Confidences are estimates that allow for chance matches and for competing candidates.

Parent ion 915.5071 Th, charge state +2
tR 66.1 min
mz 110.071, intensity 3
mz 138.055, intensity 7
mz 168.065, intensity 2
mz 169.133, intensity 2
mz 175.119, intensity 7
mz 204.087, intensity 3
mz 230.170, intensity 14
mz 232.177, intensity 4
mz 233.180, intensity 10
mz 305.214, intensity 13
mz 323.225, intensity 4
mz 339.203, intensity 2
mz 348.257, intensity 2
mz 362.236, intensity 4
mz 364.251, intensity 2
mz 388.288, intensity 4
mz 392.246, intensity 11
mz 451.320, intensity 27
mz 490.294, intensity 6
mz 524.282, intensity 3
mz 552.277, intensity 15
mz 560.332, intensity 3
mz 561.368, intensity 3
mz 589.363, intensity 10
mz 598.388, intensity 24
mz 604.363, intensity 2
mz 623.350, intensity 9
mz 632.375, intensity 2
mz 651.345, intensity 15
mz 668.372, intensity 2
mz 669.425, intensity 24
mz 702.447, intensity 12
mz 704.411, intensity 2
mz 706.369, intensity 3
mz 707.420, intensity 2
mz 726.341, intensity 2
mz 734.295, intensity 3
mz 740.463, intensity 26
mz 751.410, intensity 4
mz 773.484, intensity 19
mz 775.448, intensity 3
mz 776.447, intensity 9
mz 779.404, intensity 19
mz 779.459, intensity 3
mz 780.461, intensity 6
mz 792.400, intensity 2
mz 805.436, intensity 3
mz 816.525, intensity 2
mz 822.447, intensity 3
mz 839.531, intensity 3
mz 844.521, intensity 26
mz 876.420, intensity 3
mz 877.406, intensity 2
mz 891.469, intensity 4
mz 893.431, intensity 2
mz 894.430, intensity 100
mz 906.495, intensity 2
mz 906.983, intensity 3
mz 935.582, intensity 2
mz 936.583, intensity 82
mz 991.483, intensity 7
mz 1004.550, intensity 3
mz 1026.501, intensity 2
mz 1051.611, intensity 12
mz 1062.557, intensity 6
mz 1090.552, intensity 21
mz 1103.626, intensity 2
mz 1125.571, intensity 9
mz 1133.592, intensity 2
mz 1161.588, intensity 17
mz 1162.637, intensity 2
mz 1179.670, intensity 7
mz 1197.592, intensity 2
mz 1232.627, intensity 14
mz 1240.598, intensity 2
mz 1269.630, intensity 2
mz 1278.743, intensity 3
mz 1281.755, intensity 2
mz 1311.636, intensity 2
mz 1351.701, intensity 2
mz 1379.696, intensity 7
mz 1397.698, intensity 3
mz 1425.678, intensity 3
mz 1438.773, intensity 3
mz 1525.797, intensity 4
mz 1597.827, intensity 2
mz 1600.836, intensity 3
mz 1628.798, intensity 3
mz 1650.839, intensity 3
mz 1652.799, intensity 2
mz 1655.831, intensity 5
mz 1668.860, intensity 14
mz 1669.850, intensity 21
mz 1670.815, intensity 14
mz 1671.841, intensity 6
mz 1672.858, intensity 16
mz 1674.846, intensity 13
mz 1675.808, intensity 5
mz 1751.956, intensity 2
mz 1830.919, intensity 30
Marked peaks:
894.43: b5
936.58: y6
451.32: y1
740.46: y4
669.43: y3
598.39: y2
1090.55: b7
779.40: b4
1161.59: b8
651.35: b3
552.28: b2
1232.63: b9
305.21: whole tag
1051.61: y7
392.25: b1
623.35: a3
1179.67: y8
1379.70: b10
991.48: b6
1062.56: a7
751.41: a4
524.28: a2
839.53: y5
876.42: b5-H2O
1438.77: y10
1278.74: y9
906.50: parent-H2O++
1351.70: a10
1162.64: y8-NH3
877.41: b5-NH3
339.20: int(PVAA)
364.25: a1
1133.59: a8
Sequence: (tmtpro)-SC(cam)VQDPVAAFK(tmtpro)
Match confidence: almost certain
Competing matches: n/a
Molecular formula: C69[13C]14H134N16[15N]4O23S
Calculated monoisotopic mass: 1829.0003 Da
Precursor error: -0.3 ppm
Intensity explained: 56%
Cleavages seen: 10 of 10
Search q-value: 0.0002
Protein's organism: Rattus norvegicus
Precursor neutral mass: 1829.000 Da
Order not shown by the fragments: none
Likely co-fragmented peptide: (tmtpro)-GAQAC(cam)VLVFSTTDR (2+), giving y1 175.12, y6 726.34, b5 792.40, b6 891.47, b7 1004.55, b8 1103.63, y10 1197.59

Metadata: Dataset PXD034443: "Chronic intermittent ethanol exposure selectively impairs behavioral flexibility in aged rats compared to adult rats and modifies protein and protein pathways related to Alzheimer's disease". The sample originates from Rattus norvegicus. Sample conditions: material: hippocampus; time: aged (70 weeks old at start); tmt mix: ethanol gavage and water gavage rats; fraction: 17. Digest: trypsin. MS used: Q Exactive HF.